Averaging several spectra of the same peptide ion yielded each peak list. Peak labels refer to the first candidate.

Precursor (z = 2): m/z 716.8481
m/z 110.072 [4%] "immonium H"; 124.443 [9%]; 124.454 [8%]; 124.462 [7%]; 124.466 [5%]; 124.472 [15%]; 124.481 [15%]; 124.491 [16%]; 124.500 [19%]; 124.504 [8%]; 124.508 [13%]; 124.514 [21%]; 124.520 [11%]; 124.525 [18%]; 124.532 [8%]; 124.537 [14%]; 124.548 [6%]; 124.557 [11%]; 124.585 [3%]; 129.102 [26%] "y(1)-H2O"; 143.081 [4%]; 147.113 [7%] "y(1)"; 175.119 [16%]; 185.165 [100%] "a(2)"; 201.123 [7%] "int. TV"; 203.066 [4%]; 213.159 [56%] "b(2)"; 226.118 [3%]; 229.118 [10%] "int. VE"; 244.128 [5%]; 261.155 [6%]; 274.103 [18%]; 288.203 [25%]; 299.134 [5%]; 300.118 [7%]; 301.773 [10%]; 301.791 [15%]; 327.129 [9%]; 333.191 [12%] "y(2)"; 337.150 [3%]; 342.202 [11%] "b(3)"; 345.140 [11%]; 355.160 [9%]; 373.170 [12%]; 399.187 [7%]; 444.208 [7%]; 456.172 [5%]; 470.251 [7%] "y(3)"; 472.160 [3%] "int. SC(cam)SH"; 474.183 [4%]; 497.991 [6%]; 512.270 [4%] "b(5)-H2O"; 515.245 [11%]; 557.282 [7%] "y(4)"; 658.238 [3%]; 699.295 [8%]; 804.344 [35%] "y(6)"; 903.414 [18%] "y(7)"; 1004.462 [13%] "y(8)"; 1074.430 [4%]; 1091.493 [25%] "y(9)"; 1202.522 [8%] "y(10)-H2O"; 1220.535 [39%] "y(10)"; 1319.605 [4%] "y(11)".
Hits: {"IVESTVSC(cam)SHWK": 0.99}
Modifications: carbamidomethylation on C8 | Chemical formula: C62H97N17O20S | Matched intensity: 48% | Order taken from the database: S7-C8

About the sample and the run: The sample was obtained from Escherichia coli. MS/MS fragmentation: HCD.